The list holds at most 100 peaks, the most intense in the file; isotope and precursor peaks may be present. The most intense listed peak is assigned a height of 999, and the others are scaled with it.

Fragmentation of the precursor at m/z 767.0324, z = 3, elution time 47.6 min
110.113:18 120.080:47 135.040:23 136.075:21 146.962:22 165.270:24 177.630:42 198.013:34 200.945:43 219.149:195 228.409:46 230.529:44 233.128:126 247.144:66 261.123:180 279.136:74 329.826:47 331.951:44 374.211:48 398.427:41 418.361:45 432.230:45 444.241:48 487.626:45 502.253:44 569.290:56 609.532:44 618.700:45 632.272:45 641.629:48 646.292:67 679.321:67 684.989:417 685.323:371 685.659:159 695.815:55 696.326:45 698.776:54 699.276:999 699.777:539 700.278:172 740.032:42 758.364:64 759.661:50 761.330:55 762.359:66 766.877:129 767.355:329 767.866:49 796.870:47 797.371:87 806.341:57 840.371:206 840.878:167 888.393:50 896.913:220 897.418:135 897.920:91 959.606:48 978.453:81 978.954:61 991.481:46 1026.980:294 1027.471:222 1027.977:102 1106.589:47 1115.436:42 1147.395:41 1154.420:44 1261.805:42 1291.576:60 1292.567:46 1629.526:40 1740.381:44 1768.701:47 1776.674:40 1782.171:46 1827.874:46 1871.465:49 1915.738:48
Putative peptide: VFPYISAMVNNGSLSYDHER
Assignment confidence: 0.90
Precursor mass error: +0.6 ppm
Matched intensity: 38%
Observed mass: 2298.075 Da
Residues whose order the peaks leave open: V1-F2, N10-L14, S15-R20
Labelled peaks: 684.99 is y18+++ | 685.32 is y18+++ M+1 | 1026.98 is y18++ | 896.91 is y16++ | 840.37 is y15++ | 219.15 is a2 | 840.88 is y15++ M+1 | 685.66 is y18+++ M+2 | 897.42 is y16++ M+1 | 897.92 is y16++ M+2 | 797.37 is y14++ M+1 | 978.45 is y17++ | 646.29 is y11++ | 247.14 is b2 | 978.95 is y17++ M+1 | 1291.58 is y11 | 806.34 is y6 | 761.33 is y13++ | 695.82 is y12++ | 888.39 is y16-NH3++ | 374.21 is internal-PYI | 120.08 is immonium F | 796.87 is y14++ | 136.08 is immonium Y

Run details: Experimental condition: run type: standard. The experiment used HCD for fragmentation. Sample: chemically synthesised peptides.